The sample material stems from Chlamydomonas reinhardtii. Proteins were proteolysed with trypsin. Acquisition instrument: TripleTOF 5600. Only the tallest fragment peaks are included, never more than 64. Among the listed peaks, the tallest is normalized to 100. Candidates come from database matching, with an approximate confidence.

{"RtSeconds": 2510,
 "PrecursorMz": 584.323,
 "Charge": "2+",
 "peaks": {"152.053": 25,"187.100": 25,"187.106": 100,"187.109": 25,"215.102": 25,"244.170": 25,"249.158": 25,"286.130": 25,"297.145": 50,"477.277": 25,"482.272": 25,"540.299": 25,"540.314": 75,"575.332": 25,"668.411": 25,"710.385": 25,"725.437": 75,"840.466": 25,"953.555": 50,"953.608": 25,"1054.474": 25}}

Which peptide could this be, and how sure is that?
DVLDGKPAQPK - 0.99

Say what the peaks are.
* 244.170 = y2
* 540.314 = y5
* 668.411 = y6
* 725.437 = y7
* 840.466 = y8
* 953.555 = y9
* 477.277 = y9²⁺
* 215.102 = b2
* 187.109 = a2
* 575.332 = prec-H2O²⁺

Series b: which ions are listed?
b2.

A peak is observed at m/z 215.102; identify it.
m/z 215.102 is identified as b2, representing the first 2 residues (DV), charge 1+.

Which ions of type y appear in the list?
y2, y5, y6, y7, y8 and y9.